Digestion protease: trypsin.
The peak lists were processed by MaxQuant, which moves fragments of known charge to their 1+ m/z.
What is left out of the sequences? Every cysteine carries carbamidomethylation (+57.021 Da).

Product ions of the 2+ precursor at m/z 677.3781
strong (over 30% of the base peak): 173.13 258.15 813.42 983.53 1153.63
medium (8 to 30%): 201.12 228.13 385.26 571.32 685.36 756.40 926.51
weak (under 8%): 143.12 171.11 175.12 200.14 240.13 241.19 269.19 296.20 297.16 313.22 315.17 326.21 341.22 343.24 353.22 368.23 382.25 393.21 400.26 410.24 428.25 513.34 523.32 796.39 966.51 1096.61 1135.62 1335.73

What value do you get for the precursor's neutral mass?
By the relation M = (m/z − 1.00728) × 2, M is 1352.742 Da.

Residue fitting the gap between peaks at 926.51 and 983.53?
The two peaks differ by 57.02; this matches glycine (G), residue mass 57.02.

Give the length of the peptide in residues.
14 residues.

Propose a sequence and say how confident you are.
#1 SIGLGLGANGEPLR - 99%

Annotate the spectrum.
{"143.12": "int. IG-CO", "171.11": "int. IG", "173.13": "a2", "175.12": "y1", "201.12": "b2", "228.13": "int. GLG", "240.13": "b3-H2O", "258.15": "b3", "341.22": "int. IGLG", "353.22": "b4-H2O", "368.23": "y3-NH3", "385.26": "y3", "400.26": "a5", "410.24": "b5-H2O", "428.25": "b5", "523.32": "b6-H2O", "571.32": "y5", "685.36": "y6", "756.40": "y7", "796.39": "y8-NH3", "813.42": "y8", "926.51": "y9", "966.51": "y10-NH3", "983.53": "y10", "1096.61": "y11", "1135.62": "y12-H2O", "1153.63": "y12"}

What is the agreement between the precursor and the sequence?
The error is +0.3 ppm relative to the theoretical m/z of 677.3779.

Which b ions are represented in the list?
b2, b3 and b5.

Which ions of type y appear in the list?
y1, y3, y5, y6, y7, y8, y9, y10, y11 and y12.